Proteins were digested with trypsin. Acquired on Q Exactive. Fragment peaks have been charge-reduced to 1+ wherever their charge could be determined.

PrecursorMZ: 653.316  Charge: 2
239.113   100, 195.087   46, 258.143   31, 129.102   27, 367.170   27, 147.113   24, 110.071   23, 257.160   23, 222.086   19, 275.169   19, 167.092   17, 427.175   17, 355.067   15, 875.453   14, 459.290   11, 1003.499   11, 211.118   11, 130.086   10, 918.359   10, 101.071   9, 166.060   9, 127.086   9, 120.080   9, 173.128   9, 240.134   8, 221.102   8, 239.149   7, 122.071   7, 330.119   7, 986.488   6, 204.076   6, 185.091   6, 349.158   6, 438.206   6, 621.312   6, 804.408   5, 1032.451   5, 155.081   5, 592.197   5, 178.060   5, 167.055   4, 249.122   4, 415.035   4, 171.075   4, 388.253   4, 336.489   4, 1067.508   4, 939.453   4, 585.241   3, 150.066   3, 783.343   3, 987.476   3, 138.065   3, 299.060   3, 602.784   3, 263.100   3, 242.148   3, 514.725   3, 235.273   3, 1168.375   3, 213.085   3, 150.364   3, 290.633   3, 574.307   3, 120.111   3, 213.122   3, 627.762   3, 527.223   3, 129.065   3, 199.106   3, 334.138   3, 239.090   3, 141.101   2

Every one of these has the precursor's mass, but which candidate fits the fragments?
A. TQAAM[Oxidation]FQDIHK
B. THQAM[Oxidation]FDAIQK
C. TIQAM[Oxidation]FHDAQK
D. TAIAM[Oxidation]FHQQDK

B
In terms of matched b and y ions, the counts are 2 for A, 11 for B, 3 for C and 2 for D.

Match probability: 0.99
Fragment ions:
  101.071 Imm-Q
  110.071 Imm-H
  120.080 Imm-F
  129.102 y1-18
  130.086 y1-17
  147.113 y1
  211.118 a2
  221.102 b2-18
  239.113 b2
  242.148 internal IQ
  257.160 y2-18
  258.143 y2-17
  263.100 internal FD
  275.169 y2
  334.138 internal FDA
  349.158 b3-18
  367.170 b3
  388.253 y3
  438.206 b4
  459.290 y4
  585.241 b5
  602.784 y10(2+)
  621.312 prec-64(2+)
  875.453 y8-64
  939.453 y8
  1067.508 y9